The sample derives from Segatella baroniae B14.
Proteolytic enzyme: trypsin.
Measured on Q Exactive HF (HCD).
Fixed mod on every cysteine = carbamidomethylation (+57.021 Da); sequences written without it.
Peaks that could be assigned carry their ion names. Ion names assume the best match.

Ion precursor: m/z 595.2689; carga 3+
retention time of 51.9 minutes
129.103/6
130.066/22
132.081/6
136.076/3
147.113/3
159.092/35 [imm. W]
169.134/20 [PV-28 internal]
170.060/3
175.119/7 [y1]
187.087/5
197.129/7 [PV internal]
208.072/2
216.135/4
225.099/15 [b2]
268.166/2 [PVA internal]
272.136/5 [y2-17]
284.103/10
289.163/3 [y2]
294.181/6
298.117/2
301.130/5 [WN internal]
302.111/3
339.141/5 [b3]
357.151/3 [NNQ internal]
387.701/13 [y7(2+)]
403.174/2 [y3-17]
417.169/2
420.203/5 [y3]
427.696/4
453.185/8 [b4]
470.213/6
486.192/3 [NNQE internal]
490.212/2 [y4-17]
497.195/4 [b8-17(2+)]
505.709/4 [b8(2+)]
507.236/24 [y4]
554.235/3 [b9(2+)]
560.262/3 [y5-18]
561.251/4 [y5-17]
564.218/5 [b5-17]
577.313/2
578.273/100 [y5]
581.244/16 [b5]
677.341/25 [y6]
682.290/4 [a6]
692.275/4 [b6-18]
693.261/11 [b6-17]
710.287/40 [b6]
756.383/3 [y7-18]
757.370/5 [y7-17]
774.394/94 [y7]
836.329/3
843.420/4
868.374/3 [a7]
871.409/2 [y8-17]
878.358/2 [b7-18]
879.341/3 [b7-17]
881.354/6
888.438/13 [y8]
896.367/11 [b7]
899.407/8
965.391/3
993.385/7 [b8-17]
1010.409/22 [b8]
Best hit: SHNNQEWNPVASMNR
Confidence in the match: 99%
Mods: none | Backbone bonds with an ion: 13 of 14 | Order not shown by the fragments: S1-H2